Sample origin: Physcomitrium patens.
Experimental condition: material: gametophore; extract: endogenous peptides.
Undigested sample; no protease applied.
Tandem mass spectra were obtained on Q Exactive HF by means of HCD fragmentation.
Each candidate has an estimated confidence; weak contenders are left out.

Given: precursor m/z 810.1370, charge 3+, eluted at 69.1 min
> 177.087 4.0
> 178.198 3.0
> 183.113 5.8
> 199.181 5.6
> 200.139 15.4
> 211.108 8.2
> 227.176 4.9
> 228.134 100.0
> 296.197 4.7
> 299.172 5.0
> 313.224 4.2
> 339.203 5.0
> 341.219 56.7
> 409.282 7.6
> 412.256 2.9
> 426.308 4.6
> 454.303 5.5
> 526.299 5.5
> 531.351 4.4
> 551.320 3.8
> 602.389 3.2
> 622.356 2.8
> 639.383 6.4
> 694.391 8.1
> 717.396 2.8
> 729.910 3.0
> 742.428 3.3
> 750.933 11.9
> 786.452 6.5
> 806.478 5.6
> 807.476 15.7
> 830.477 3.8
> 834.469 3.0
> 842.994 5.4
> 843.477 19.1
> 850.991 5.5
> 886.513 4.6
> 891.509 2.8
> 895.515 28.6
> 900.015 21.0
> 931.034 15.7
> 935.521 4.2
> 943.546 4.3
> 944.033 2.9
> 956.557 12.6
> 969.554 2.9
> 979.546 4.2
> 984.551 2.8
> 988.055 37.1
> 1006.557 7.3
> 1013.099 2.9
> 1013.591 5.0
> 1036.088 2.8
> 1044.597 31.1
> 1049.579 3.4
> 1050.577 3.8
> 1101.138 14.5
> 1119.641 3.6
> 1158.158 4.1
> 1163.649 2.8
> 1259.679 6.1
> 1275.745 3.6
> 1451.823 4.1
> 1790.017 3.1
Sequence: INIINAPLQGFKIAEGFAKIISA (very strong, 99%)
Formula: C114H186N28O30
Calculated monoisotopic mass: 2427.3890 Da
Mass error: +0.1 ppm
Share of listed intensity explained: 69%
Organism: Physcomitrium patens
Precursor neutral mass: 2427.389 Da
Order not fixed by the main ion series: P7-Q9, G10-K12, G16-F17, K19-I21, S22-A23
Marked peaks:
mz,ion
177.09,y2
199.18,internal II-28
200.14,a2
211.11,b2-17
227.18,internal II
228.13,b2
299.17,internal INA
313.22,a3
339.20,internal PLQ
341.22,b3
412.26,internal IINA
426.31,a4
454.30,b4
531.35,y5
551.32,b5-17
602.39,y6
622.36,b6-17
639.38,b6
806.48,y8
886.51,y17-18(2+)
895.52,y17(2+)
931.03,y18(2+)
935.52,y9
979.55,y19-17(2+)
988.06,y19(2+)
1006.56,y10
1036.09,y20-17(2+)
1044.60,y20(2+)
1101.14,y21(2+)
1119.64,y11
1158.16,y22(2+)
1163.65,b11-18
1451.82,y14
1790.02,y17